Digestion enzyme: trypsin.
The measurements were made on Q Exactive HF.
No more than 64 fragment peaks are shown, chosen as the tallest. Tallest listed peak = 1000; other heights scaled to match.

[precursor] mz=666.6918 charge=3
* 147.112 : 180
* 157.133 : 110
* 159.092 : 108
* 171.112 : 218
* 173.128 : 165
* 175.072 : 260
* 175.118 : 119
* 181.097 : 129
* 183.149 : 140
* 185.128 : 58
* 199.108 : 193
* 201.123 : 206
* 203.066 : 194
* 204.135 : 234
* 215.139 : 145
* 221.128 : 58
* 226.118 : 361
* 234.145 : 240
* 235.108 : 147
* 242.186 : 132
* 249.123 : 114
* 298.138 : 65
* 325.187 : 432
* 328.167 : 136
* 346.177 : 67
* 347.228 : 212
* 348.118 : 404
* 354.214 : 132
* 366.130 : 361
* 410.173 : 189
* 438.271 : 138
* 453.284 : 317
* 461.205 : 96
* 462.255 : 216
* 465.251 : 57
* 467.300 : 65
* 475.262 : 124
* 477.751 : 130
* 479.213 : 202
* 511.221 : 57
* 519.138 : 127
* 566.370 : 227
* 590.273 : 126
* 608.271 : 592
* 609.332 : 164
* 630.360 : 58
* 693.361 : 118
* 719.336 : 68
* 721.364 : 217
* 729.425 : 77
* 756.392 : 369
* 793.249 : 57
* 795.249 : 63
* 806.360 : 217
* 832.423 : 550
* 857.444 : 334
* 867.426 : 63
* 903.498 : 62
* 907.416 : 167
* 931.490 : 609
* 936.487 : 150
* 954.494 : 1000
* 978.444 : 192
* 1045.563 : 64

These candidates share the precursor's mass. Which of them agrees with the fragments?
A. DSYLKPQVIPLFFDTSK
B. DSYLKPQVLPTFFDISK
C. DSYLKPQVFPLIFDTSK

It's B: DSYLKPQVLPTFFDISK. For the b and y ions, the match counts are 10 for A, 13 for B and 7 for C.

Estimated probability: 99%
Ions assigned: 954.494 y8 | 931.490 b8 | 608.271 internal PTFFD | 832.423 b7 | 325.187 internal PQV | 348.118 b3-H2O | 756.392 y6 | 226.118 internal PQ | 366.130 b3 | 857.444 y7 | 453.284 internal KPQV | 175.072 a2 | 234.145 y2 | 171.112 internal PT-CO | 462.255 y4 | 347.228 y3 | 201.123 internal IS | 479.213 b4 | 203.066 b2 | 199.108 internal PT | 410.173 internal FFD | 147.112 y1 | 173.128 internal IS-CO | 936.487 y8-H2O | 438.271 internal PQVL | 328.167 internal PTF-H2O | 354.214 internal KPQ | 242.186 internal LK | 477.751 y8^2+ | 181.097 internal PT-H2O | 249.123 internal TF | 461.205 b4-H2O | 346.177 internal PTF | 467.300 internal LKPQ | 903.498 a8 | 221.128 internal TF-CO | 511.221 internal TFFD